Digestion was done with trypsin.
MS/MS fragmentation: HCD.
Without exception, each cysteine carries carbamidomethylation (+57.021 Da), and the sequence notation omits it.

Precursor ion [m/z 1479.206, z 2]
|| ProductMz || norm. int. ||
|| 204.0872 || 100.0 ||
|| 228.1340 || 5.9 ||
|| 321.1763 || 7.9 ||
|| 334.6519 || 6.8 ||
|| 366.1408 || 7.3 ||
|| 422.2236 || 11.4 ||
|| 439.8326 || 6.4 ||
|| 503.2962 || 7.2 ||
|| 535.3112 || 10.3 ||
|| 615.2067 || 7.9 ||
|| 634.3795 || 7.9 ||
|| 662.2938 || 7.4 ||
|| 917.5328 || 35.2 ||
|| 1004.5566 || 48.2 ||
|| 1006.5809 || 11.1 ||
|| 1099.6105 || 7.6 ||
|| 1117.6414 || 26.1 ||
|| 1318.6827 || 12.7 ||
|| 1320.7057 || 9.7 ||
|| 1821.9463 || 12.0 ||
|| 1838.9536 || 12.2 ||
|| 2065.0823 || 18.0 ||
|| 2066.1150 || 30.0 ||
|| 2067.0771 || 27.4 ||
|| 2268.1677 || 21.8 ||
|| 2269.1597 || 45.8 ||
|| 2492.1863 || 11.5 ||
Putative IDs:
  N[+892.3172]ISTCTGTLLSPSVVLTSSK	strong
Modifications: an N-glycan of composition HexNAc2Hex3 on N1 | Elemental formula: C121H209N25O57S | Monoisotopic mass: 2956.3945 Da
Assigned peaks: {"204.0872": "HexNAc", "228.1340": "b2", "321.1763": "y3", "366.1408": "HexHexNAc", "422.2236": "y4", "535.3112": "y5", "634.3795": "y6", "917.5328": "y9", "1004.5566": "y10", "1117.6414": "y11", "2065.0823": "Y0", "2268.1677": "Y1", "2269.1597": "Y1 M+1"}